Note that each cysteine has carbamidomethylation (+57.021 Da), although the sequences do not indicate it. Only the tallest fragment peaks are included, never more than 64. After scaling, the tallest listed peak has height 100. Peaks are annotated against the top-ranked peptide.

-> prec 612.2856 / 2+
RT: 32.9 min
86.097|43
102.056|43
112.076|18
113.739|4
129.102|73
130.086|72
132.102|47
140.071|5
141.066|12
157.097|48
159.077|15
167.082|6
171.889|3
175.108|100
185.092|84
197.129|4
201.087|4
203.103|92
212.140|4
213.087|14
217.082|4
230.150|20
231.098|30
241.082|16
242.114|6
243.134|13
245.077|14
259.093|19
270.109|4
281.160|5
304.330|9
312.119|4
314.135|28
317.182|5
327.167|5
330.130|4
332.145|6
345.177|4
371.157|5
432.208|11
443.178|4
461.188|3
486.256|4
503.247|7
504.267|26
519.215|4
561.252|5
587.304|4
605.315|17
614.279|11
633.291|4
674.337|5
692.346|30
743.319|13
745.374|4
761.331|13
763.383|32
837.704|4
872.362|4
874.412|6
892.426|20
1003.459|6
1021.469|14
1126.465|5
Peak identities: {"y1 +L": 132.102, "y4 +KDE": 504.267, "y5 +T": 605.315, "y6 +S": 692.346, "y7 +A": 763.383, "y8 +E": 892.426, "y9 +E": 1021.469, "b2 +TT": 203.103, "b3 +E": 332.145, "b4 +E": 461.188, "y2-18": 243.134, "y4-18": 486.256, "y5-18": 587.304, "y6-18": 674.337, "y7-18": 745.374, "y8-18": 874.412, "y9-18": 1003.459, "b2-18": 185.092, "b3-18": 314.135, "b4-18": 443.178, "a2": 175.108, "internal AS-18": 141.066, "internal AS": 159.077, "internal EA": 201.087, "internal TK-18": 212.140, "internal TE-18": 213.087, "internal DE-28": 217.082, "internal TK": 230.150, "internal TE": 231.098, "internal EE-18": 241.082, "internal DE": 245.077, "internal EE": 259.093, "internal EEA-18": 312.119, "internal STK": 317.182, "internal TKD-18": 327.167, "internal EEA": 330.130, "internal TKD": 345.177, "internal STKD": 432.208, "Imm-L/I": 86.097, "Imm-E": 102.056}
Interpretation: TTEEASTKDEL
ID confidence: very strong
Elemental formula: C49H82N12O24 | Calculated mass: 1222.5565 Da | Intensity explained: 71% | Cleavages seen: 7 of 10 | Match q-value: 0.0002

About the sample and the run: Protein digestion was performed with trypsin. Acquired on Q Exactive.